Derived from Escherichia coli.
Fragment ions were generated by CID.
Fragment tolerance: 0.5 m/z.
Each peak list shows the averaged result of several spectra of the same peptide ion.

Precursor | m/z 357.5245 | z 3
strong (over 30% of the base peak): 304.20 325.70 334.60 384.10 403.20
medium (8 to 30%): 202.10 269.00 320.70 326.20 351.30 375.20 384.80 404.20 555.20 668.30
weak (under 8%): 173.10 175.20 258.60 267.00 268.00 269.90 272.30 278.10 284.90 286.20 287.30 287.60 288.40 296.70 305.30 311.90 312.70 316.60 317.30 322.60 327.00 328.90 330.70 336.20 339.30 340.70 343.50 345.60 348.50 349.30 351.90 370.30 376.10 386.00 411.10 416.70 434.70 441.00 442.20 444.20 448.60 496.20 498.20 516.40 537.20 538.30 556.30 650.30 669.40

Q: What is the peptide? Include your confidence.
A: THTASGLVER, 99%

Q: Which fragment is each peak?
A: 403.20 is y3 | 334.60 is b7^2 | 304.20 is y2 | 325.70 is b7-H2O^2 | 384.10 is b8^2 | 668.30 is b7 | 202.10 is y3^2 | 555.20 is b6 | 404.20 is y3 isotope | 375.20 is b8-H2O^2 | 269.00 is b6-H2O^2 | 669.40 is b7 isotope | 498.20 is b5 | 650.30 is b7-H2O | 537.20 is b6-H2O | 330.70 is y6^2 | 175.20 is y1 | 516.40 is y4 | 538.30 is b6-H2O isotope